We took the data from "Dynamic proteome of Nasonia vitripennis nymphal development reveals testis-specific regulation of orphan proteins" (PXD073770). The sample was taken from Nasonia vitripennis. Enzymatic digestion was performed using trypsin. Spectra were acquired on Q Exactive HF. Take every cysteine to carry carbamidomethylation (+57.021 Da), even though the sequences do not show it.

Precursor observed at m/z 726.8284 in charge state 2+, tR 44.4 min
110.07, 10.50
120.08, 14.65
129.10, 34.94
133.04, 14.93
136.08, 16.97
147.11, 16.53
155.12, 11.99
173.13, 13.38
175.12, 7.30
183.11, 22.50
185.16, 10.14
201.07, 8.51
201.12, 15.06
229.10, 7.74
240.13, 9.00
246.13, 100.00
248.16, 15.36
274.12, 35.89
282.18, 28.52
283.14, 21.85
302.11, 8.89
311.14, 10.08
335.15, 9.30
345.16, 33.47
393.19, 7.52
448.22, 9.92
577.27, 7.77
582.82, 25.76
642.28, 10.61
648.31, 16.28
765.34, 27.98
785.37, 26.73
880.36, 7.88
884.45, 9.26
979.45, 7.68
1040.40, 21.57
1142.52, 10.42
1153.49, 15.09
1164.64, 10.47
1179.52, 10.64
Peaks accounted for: 785.37: y6; 283.14: a2; 136.08: imm Y; 648.31: y5; 133.04: imm C(cam); 120.08: imm F; 110.07: imm H; 1142.52: y9; 311.14: b2; 335.15: y2; 884.45: y7; 577.27: y4; 393.19: y6++; 175.12: y1
Proposed sequence: FYEEVHALECR (prob. 0.90)
PTMs: only the fixed ones
Mass error: -5.6 ppm
Cleavages seen: 7 of 10
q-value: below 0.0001
Observed mass: 1451.642 Da
Likely interfering peptide: VTVICDPNDYEK (2+), giving 147.11: y1; 201.12: b2; 765.34: y6; 880.36: y7; 1040.40: y8; 1153.49: y9